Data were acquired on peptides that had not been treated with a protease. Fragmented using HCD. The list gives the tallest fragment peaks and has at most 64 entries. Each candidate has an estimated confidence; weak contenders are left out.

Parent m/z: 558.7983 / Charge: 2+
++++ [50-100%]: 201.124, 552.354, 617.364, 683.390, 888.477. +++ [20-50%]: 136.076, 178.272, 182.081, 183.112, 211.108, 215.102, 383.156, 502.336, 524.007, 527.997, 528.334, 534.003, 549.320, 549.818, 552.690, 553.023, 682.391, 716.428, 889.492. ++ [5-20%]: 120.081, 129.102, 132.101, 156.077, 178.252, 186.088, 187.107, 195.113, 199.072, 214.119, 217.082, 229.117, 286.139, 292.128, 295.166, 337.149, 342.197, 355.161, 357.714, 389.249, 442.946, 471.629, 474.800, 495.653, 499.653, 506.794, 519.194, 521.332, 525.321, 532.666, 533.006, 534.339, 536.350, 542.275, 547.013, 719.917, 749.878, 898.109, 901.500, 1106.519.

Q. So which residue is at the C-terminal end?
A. That is leucine or isoleucine (L/I).

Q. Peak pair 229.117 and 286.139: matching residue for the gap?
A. The step is 57.022; glycine (G) has residue mass 57.021 and matches it.

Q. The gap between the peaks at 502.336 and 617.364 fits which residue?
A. For a gap of 115.028, the match is aspartate (D), with residue mass 115.027.

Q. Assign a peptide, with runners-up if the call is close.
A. EVGDVDLTRL (99%)

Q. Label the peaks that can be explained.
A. 888.477 is y8; 201.124 is a2; 617.364 is y5; 716.428 is y6; 502.336 is y4; 211.108 is b2-H2O; 383.156 is b4-H2O; 229.117 is b2; 389.249 is y3; 132.101 is y1; 286.139 is b3

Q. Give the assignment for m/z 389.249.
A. The m/z 389.249 peak is y3, meaning the last 3 residues (TRL), charge 1+.

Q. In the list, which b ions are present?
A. b2 and b3.

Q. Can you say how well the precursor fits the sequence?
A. The m/z calculates to 558.7984, so the error is -0.2 ppm.

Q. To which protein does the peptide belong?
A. Rap guanine nucleotide exchange factor 6 (RAPGEF6, Q8TEU7), residues 214 to 223.